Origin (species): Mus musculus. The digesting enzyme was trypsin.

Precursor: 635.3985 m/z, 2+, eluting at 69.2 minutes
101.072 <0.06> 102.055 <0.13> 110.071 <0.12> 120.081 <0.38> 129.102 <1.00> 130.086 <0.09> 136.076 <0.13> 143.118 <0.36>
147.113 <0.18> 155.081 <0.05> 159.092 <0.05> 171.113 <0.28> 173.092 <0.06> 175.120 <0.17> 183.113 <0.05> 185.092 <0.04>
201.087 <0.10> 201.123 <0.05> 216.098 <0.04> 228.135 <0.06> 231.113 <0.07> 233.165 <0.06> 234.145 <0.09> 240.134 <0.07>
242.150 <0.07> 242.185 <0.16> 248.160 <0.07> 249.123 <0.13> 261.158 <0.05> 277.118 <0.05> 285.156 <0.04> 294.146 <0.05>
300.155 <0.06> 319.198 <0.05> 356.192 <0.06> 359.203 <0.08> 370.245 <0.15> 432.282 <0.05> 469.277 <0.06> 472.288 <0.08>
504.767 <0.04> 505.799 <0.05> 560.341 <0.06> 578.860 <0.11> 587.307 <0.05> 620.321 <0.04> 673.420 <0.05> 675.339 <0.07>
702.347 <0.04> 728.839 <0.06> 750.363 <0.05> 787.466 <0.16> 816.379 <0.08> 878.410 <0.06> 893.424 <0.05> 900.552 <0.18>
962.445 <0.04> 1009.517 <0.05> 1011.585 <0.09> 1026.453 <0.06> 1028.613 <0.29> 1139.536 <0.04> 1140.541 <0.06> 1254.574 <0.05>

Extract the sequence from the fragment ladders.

The neutral mass is 1268.782 Da for the 2+ precursor at m/z 635.3985.

y series | from C-terminus | start H2O + H+ (19.018):
y1 147.113: +128.095 = K
y2 248.160: +101.047 = T
y3 319.198: +71.038 = A
y4 432.282: +113.084 = L/I
y5 560.341: +128.059 = Q
y6 673.420: +113.079 = L/I
y7 787.466: +114.046 = N
y8 900.552: +113.086 = L/I
y9 1028.613: +128.061 = Q
Between the last y ion and the whole peptide (MH+): 241.18 = a gap that fits K + L/I (order open)

b fragments, read from the N-terminus, starting with one proton (1.007):
b2 242.185: +241.178 = a gap that fits K + L/I (order open)
b3 370.245: +128.060 = Q

Together the steps give [241.178 Da]QLNLQLATK, with each open stretch written as its mass. Read L as L or I.

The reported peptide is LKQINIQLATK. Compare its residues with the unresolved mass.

241.178 Da is LK, whose residues add up to 241.179.
Its calculated mass is 1268.782 Da, and the precursor gives 1268.782.

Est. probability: 0.99
Matched peaks: [(147.113, "y1"), (248.160, "y2"), (319.198, "y3"), (432.282, "y4"), (560.341, "y5"), (673.420, "y6"), (787.466, "y7"), (900.552, "y8"), (1028.613, "y9"), (578.860, "y10++"), (242.185, "b2"), (370.245, "b3"), (129.102, "y1-H2O"), (130.086, "y1-NH3"), (1011.585, "y9-NH3"), (505.799, "y9-H2O++"), (356.192, "internal QIN"), (469.277, "internal QINI"), (101.072, "Imm-Q")]